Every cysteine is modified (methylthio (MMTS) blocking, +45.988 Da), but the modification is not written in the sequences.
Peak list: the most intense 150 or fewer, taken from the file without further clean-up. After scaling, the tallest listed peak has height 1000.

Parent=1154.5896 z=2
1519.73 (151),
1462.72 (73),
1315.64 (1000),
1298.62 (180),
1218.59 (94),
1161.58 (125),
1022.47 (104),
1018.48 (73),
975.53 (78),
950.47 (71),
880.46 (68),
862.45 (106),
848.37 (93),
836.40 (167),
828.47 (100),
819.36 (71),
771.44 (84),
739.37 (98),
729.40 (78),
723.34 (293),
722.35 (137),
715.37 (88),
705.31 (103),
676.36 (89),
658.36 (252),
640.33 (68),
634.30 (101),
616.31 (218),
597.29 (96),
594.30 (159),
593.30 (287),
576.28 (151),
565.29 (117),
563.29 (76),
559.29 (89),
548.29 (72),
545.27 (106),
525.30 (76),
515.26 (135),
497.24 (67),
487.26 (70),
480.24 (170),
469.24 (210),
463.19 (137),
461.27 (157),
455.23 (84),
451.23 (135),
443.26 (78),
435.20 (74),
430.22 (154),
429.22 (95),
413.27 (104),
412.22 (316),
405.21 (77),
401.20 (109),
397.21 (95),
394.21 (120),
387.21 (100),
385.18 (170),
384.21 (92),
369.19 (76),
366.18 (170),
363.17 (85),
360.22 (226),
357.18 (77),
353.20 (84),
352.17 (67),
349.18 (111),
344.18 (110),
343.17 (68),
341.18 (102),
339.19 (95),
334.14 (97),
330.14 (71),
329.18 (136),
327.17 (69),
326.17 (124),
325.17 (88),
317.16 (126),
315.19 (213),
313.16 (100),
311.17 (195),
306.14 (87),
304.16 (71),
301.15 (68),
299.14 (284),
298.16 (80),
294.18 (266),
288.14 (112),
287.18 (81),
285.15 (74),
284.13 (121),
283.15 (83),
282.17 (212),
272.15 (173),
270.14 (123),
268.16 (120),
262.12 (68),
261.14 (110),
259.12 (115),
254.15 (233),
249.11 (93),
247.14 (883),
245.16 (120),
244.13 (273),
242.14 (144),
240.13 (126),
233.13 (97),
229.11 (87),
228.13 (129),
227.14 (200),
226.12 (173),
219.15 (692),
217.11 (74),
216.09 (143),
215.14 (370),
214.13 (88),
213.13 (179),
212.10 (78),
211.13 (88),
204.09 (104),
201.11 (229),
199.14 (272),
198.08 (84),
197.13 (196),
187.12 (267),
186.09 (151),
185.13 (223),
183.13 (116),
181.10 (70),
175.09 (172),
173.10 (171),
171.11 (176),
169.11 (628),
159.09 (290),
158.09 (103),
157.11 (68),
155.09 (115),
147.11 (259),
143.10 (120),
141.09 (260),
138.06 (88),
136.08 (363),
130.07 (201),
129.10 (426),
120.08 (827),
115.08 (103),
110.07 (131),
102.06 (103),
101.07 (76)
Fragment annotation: 102.06 E immonium; 120.08 F immonium; 159.09 W immonium; 219.15 a2; 247.14 b2; 294.18 y2; 360.22 b3; 366.18 internal PGPN; 443.26 b4-H2O; 461.27 b4; 593.30 internal PGPNNI; 594.30 internal PGPNNI iso1; 658.36 b7-H2O; 676.36 b7; 723.34 y5; 771.44 b8-H2O; 828.47 b9-H2O; 950.47 y7; 975.53 b10-H2O; 1161.58 y9; 1218.59 y10; 1298.62 y11-NH3; 1315.64 y11; 1462.72 y12; 1519.73 y13
Peptide: FVITGGTLGFPGPNNIENWFK, probability 0.90
Calculated mass: 2307.1688 Da; Error: -1.8 ppm; Matched intensity: 29%; Bonds covered: 12 of 20; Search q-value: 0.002; Source protein: Stigma expressed protein (KY290_018060, A0ABQ7VD43); Order taken from the database: F1-V2, G5-T7, P13-N14, N15-I16, E17-W19, F20-K21

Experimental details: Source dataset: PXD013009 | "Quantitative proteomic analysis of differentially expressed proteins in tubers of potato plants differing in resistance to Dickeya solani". The origin of the sample is Solanum tuberosum. Sample conditions: material: tuber tissue. Peptides were produced with trypsin as the protease. Mass spectrometer: Q Exactive.